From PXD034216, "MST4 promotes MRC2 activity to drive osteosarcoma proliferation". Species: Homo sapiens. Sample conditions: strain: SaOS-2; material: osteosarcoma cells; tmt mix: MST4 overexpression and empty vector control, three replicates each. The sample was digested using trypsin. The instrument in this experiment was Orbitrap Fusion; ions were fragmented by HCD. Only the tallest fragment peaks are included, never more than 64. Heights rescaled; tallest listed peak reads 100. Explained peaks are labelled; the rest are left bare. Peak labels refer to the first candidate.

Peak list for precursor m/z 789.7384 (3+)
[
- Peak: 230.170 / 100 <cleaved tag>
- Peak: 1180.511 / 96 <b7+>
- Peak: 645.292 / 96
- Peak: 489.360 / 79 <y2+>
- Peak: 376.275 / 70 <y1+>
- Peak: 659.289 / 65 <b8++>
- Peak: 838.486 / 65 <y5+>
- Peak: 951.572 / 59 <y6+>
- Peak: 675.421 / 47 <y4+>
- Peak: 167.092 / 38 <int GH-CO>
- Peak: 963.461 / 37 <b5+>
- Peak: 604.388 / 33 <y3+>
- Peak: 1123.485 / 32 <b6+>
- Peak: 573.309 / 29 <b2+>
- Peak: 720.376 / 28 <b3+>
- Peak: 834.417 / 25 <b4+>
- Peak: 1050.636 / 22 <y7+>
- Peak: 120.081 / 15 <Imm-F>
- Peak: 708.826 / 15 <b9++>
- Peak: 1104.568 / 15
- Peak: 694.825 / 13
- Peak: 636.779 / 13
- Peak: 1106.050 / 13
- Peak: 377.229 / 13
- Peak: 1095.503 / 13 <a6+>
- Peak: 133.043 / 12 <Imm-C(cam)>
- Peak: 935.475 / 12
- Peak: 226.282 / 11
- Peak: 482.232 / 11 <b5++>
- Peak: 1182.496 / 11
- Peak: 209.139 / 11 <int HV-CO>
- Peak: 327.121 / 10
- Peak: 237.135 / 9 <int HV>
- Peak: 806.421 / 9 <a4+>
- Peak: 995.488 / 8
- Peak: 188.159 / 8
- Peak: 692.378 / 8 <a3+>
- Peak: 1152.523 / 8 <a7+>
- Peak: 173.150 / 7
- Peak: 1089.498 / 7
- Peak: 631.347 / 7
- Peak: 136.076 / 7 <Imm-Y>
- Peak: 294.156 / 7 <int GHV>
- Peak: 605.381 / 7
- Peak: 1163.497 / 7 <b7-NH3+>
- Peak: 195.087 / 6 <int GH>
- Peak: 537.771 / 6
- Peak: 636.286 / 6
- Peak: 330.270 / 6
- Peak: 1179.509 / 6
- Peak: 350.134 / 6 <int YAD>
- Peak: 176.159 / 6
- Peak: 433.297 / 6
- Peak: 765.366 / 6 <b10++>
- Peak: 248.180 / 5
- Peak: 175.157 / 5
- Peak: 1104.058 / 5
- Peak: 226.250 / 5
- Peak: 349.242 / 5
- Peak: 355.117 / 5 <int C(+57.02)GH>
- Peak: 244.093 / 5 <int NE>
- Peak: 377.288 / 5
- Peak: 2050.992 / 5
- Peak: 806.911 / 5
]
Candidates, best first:
1. (+229.16)-DK(+100.02)FNEC(+57.02)GHVLYADIK(+229.16) - high, 90%
Mods: a TMT 6/10/11-plex tag on the N-terminus, succinylation on K2, carbamidomethylation on C6 and a TMT 6/10/11-plex tag on K15
Elemental formula: C100[13C]8H165N23[15N]2O32S
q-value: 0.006
Protein: Heterogeneous nuclear ribonucleoprotein M (HNRNPM, P52272)
Taxon: Homo sapiens
Observed mass: 2366.193 Da
Residues whose order the peaks leave open: D1-K2